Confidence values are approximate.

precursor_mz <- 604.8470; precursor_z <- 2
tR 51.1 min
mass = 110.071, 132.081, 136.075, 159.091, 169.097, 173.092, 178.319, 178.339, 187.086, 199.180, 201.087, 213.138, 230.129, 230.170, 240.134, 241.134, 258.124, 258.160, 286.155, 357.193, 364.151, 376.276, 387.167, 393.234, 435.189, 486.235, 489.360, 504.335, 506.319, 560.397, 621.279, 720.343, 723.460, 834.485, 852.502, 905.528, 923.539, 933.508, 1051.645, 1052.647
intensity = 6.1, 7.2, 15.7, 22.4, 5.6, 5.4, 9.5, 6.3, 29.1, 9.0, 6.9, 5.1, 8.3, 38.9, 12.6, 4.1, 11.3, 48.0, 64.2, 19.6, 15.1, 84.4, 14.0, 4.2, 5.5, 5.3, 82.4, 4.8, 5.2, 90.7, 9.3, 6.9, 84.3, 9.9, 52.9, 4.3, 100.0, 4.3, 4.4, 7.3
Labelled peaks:
| m/z | ion |
|---|---|
| 376.276 | y1 +K(tmt) |
| 489.360 | y2 +L |
| 560.397 | y3 +A |
| 723.460 | y4 +Y |
| 852.502 | y5 +E |
| 923.539 | y6 +A |
| 286.155 | b2 +VW |
| 357.193 | b3 +A |
| 486.235 | b4 +E |
| 834.485 | y5-H2O |
| 905.528 | y6-H2O |
| 258.160 | a2 |
| 173.092 | int(AE-CO) |
| 201.087 | int(AE) |
| 230.129 | int(WA-CO) |
| 258.124 | int(WA) |
| 364.151 | int(AEY) |
| 387.167 | int(WAE) |
| 435.189 | int(AEYA) |
| 136.075 | imm Y |
| 159.091 | imm W |
| 230.170 | whole tag |
Suggested sequence: VWAEYALK(tmt), confident
Modified residues: a TMT 6/10/11-plex tag on K8; Formula: C56[13C]4H90N11[15N]O14; Intensity explained: 85%; Backbone bonds with an ion: 6 of 7; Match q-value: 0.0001; Protein's organism: Homo sapiens; Observed mass: 1207.679 Da

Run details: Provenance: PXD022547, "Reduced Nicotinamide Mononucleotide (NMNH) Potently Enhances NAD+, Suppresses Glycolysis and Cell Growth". Sample source (organism): Homo sapiens. Sample details: material: cultured cells. The sample was digested using trypsin. The peptide ions were fragmented by HCD; the mass spectrometer was Orbitrap Fusion Lumos.